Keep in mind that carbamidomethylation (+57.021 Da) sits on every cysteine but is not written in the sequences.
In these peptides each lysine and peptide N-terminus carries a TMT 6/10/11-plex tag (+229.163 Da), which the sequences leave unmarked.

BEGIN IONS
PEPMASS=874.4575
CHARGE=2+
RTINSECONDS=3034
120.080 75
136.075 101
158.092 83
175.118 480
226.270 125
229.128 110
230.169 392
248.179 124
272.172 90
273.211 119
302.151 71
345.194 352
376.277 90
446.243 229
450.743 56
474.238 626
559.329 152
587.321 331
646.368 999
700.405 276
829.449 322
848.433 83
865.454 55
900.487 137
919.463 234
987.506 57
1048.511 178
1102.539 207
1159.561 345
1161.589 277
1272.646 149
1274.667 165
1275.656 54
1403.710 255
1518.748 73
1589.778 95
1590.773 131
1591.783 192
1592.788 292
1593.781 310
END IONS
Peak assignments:
y1 +R: 175.118
y6: 646.368
y8 +SD: 848.433
y9 +A: 919.463
y10 +E: 1048.511
y11 +L: 1161.589
y12 +I: 1274.667
b1 +D: 345.194
b2 +E: 474.238
b3 +I: 587.321
b4 +L: 700.405
b5 +E: 829.449
b6 +A: 900.487
b7 +S: 987.506
b8 +D: 1102.539
b9 +G: 1159.561
b10 +I: 1272.646
y1-NH3: 158.092
y2-NH3: 229.128
a2: 446.243
a3: 559.329
parent-H2O^2: 865.454
internal GIM: 302.151
cleaved tag: 230.169
Match: DEILEASDGIMVAR (confidence 99%)
Mods: only the fixed ones
Elemental formula: C71[13C]4H127N18[15N]O26S
Monoisotopic mass: 1746.9025 Da
Mass error: -1.2 ppm
Share of listed intensity explained: 74%
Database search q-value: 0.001
Observed mass: 1746.900 Da
Termini: one end was not made by the enzyme

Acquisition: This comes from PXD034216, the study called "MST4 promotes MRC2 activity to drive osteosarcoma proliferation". Derived from Homo sapiens. Digestion enzyme: trypsin. For these measurements the instrument was Orbitrap Fusion and fragmentation was done by HCD.